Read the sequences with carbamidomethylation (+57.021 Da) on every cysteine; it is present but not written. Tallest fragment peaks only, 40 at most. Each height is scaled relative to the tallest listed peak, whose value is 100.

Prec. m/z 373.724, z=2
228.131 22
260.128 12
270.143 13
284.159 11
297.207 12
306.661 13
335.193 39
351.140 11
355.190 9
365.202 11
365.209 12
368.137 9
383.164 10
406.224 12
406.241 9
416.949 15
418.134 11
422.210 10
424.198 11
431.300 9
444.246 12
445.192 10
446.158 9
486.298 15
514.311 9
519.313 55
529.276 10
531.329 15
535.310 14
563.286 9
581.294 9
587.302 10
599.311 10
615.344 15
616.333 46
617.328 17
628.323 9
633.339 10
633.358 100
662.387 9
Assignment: LNLATSK
Posterior probability: 0.90
PTMs: none
Molecular formula: C32H59N9O11
Theoretical neutral mass: 745.4334 Da
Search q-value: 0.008
Neutral mass: 745.433 Da
Marked peaks: {"y6": 633.36, "y5": 519.31, "y6-NH3": 616.33, "y3": 335.19, "b2": 228.13, "y6-H2O": 615.34, "p-NH3²⁺": 365.21, "y4": 406.22}

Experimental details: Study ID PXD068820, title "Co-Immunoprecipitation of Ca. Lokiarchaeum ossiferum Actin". Organism(s): Candidatus Lokiarchaeum ossiferum. The sample: material: formaldehyde-crosslinked cell lysate; treatment: anti-Lokiactin antibody pull-down; extract: immunoprecipitation, on-bead digest. Proteins were digested with trypsin. Spectrometer: timsTOF HT.